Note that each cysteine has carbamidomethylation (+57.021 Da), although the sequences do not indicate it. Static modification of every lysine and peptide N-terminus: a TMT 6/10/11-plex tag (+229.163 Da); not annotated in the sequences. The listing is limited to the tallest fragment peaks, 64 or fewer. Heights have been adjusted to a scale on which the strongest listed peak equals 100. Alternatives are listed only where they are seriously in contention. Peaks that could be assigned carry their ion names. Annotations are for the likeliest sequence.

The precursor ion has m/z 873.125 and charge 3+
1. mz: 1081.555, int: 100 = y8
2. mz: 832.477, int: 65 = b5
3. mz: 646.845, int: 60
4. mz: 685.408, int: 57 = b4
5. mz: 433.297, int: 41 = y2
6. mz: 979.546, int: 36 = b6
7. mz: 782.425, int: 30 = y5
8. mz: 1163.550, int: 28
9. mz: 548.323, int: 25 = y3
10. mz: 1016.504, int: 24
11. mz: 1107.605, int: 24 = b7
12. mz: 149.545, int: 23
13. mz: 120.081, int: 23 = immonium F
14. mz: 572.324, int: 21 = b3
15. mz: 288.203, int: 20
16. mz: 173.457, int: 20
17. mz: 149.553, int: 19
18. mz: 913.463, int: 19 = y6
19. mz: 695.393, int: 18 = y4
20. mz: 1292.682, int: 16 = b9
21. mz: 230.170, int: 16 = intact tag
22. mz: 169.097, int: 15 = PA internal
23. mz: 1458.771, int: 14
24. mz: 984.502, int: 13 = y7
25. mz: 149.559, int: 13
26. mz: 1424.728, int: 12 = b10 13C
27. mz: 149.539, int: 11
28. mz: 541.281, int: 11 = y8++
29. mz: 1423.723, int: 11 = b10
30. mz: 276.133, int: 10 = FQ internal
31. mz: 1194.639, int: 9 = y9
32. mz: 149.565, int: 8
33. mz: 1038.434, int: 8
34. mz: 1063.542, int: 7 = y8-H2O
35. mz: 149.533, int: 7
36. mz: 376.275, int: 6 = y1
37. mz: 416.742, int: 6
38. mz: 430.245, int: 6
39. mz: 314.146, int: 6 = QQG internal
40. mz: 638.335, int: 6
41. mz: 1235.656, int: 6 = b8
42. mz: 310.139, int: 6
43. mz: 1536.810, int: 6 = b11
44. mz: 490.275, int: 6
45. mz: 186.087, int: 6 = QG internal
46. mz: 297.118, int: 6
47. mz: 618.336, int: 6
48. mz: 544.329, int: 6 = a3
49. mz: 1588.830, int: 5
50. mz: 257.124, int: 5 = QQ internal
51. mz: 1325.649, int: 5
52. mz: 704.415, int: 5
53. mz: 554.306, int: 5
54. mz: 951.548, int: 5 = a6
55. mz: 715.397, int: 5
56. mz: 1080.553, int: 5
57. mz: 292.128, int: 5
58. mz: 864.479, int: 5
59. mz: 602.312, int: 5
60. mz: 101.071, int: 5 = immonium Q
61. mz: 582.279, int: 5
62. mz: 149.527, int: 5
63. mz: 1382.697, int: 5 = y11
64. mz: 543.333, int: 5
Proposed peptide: ENVIFFQQGMLPAMSFDGK - 99%
Modifications: only the fixed ones; Elemental formula: C114[13C]8H187N25[15N]2O32S2; Intensity explained: 64%

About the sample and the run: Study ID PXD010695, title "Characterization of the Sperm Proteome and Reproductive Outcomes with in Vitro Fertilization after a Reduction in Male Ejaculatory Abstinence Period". Taxonomy: Homo sapiens. Conditions of this sample: material: sperm from semen; clinical group: normal. Digestion enzyme: trypsin. Fragmentation by HCD; spectra measured on Orbitrap Fusion.